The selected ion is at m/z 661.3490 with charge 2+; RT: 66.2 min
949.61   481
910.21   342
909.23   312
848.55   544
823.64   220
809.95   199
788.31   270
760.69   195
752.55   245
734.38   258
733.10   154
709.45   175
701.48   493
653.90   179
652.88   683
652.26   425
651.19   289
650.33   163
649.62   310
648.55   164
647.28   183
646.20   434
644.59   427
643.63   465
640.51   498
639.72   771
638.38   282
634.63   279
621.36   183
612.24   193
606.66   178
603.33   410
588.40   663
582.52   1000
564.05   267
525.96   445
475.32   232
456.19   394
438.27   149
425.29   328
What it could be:
- [Carbamyl]-DLTTFLYHLR | favoured
Measured neutral mass: 1320.683 Da
Marked peaks: y(3)+ = 425.29, y(7)++ = 475.32, y(8)++ = 525.96, y(9)++ = 582.52, y(4)+ = 588.40, b(5)-H2O+ = 603.33, b(5)+ = 621.36, precursor-H2O++ = 652.26, y(5)+ = 701.48, b(6)+ = 734.38, y(6)+ = 848.55, y(7)+ = 949.61

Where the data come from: Sampled organism(s): Mus musculus. Protease for the digest: trypsin. Instrument = Orbitrap Fusion ETD; fragmentation = CID. Low-resolution MS/MS; allow 0.5 m/z on fragment masses.